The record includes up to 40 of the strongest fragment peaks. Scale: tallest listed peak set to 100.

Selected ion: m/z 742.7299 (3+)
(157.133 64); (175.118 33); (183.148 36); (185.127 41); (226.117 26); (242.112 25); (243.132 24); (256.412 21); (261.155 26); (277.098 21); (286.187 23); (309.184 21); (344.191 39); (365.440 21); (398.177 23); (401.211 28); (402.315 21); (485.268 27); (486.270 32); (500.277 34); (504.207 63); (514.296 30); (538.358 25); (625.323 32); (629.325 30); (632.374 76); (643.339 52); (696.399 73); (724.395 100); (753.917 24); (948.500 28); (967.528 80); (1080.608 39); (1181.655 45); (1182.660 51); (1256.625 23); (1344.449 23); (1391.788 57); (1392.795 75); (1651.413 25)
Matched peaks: [(175.118, "y1+ +R"), (967.528, "y8+"), (1080.608, "y9+ +L"), (1181.655, "y10+ +T"), (1391.788, "y12+ +PI"), (696.399, "y12++"), (753.917, "y13++ +D"), (185.127, "b2+ +AI"), (486.270, "b5+ +FPG"), (286.187, "y2-NH3+"), (157.133, "a2+"), (242.112, "internal PGS"), (504.207, "internal PGSFD"), (1182.660, "y10+ iso1"), (1392.795, "y12+ iso1")]
Rank 1: AIFPGSFDPITLGHEDIIKR
Probability: 0.90
Runners-up: nothing close
Mods: none
Formula: C103H160N26O29
Calculated mass: 2225.1845 Da
Precursor error: -7.4 ppm
Protein: Phosphopantetheine adenylyltransferase (coaD, A5FGN1)
Protein positions: 4-23
Species: Flavobacterium johnsoniae
Order taken from the database: A1-I2, F3-G5, S6-F7, P9-I10, G13-K19

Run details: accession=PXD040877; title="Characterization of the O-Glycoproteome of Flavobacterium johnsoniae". Material from Flavobacterium johnsoniae UW101 was analysed. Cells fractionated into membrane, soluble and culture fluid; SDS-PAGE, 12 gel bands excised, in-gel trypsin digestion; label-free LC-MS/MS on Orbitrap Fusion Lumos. Conditions of this sample: strain: UW101; material: soluble fraction; extract: SDS-PAGE gel bands, trypsin digest. Digestion of the proteins employed trypsin. Recorded on Orbitrap Fusion Lumos.